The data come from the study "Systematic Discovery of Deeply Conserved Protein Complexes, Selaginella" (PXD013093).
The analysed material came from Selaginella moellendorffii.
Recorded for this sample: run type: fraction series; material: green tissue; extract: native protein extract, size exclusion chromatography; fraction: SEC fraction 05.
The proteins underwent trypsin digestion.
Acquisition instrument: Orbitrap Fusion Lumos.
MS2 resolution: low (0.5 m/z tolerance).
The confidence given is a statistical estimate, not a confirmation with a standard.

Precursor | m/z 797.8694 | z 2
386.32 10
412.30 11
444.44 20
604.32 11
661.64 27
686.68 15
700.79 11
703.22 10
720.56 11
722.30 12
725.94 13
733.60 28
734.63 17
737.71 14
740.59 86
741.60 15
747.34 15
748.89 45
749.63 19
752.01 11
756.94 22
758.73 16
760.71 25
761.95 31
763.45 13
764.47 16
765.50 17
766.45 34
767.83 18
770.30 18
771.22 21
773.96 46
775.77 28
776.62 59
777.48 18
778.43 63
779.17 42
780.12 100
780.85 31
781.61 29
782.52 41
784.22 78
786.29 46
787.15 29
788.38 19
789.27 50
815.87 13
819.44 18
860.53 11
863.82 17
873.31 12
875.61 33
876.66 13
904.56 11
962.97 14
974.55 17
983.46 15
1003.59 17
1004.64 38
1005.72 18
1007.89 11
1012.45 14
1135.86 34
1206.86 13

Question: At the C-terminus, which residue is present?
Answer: K = lysine.

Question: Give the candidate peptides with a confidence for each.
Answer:
1) DGSEAMEVDSAVEKK [secure]

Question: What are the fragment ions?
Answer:
661.64,y6+
776.62,y7+
875.61,y8+
1004.64,y9+
1135.86,y10+
1206.86,y11+
740.59,y14++
720.56,b7+
819.44,b8+
386.32,y3-H2O+
1003.59,b10-H2O+
789.27,p-H2O++
777.48,y7+ isotope
876.66,y8+ isotope
1005.72,y9+ isotope

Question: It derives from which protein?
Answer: 26S proteasome non-ATPase regulatory subunit 1 homolog (SELMODRAFT_167705, D8R3L8), residues 873 to 887 (not unique: other genes encoding it, 1).

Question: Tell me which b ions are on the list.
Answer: b7 and b8.